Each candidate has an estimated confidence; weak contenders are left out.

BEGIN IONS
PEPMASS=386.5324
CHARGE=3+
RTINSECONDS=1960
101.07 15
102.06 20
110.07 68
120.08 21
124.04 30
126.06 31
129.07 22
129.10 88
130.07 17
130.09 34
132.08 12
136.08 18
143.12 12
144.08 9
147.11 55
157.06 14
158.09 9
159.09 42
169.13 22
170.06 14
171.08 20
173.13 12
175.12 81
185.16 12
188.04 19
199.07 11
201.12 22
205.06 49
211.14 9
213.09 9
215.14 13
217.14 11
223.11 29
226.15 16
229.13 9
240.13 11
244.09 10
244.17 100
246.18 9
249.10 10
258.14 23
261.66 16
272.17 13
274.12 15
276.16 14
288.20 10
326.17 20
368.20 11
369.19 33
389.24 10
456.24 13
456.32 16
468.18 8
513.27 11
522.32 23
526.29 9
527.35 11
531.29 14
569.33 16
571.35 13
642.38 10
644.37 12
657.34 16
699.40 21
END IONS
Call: EHSNLSTLEK (90%)
Mods: none; Precursor mass error: +2.5 ppm; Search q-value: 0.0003; Protein: Excitatory amino acid transporter 3 (SLC1A1, P43005); Residues: 40-49; Protein's organism: Homo sapiens; Observed mass: 1156.575 Da; Residues whose order the peaks leave open: E1-N4, L5-T7
Explained peaks: 129.10 [y1-H2O], 110.07 [immonium H], 147.11 [y1], 130.09 [y1-NH3], 258.14 [y2-H2O], 102.06 [a1], 276.16 [y2], 249.10 [b2-H2O], 389.24 [y3], 468.18 [b4]

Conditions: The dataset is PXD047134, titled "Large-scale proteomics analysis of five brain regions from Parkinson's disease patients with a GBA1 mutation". The sample was taken from Homo sapiens. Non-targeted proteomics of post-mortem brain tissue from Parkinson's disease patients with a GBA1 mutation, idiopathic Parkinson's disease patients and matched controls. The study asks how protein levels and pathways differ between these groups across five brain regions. Tissue lysed in 5% SDS, S-Trap digestion with trypsin, nanoUPLC C18 (T3 HSS) 150 min gradient, Q Exactive HFX, data-dependent acquisition Top20. Conditions of this sample: material: brain tissue; clinical group: idiopathic Parkinson's disease. Proteins were proteolysed with trypsin. The fragments were produced by HCD.